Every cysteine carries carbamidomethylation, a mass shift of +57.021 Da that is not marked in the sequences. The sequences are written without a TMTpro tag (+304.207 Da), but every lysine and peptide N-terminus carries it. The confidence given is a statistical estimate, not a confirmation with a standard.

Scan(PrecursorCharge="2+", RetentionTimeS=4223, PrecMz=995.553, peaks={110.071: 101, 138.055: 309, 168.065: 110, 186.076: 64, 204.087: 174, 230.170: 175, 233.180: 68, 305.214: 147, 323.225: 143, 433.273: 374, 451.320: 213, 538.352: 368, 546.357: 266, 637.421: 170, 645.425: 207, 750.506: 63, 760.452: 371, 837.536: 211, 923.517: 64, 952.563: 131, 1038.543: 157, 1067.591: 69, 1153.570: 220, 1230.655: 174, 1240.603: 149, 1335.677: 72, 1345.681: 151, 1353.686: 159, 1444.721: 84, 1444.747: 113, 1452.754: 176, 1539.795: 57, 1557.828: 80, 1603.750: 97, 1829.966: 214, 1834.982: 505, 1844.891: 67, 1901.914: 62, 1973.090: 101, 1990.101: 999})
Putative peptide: QIVDYDDSLVSK
Conf.: 99%
Molecular formula: C76[13C]14H146N16[15N]4O29
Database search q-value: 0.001
Protein match: Glutamate receptor 2 (Gria2, P19491)
Protein positions: 261-272
Taxon: Rattus norvegicus
Peptide ends: one end was not made by the enzyme
Residues the ladder does not order: none
Fragment matches:
305.214 → tag ion
433.273 → b1
451.320 → y1
538.352 → y2
546.357 → b2
637.421 → y3
645.425 → b3
750.506 → y4
760.452 → b4
837.536 → y5
923.517 → b5
952.563 → y6
1038.543 → b6
1067.591 → y7
1153.570 → b7
1230.655 → y8
1240.603 → b8
1335.677 → b9-H2O
1345.681 → y9
1353.686 → b9
1444.747 → y10
1452.754 → b10
1539.795 → b11
1557.828 → y11
1990.101 → precursor

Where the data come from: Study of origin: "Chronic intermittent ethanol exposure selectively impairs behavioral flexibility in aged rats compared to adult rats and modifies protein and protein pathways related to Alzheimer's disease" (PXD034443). Species of origin: Rattus norvegicus. Sample conditions: material: hippocampus; time: young adult (8 weeks old at start); tmt mix: ethanol gavage and water gavage rats; fraction: 21. The proteins underwent trypsin digestion. Mass spectrometer used: Q Exactive HF.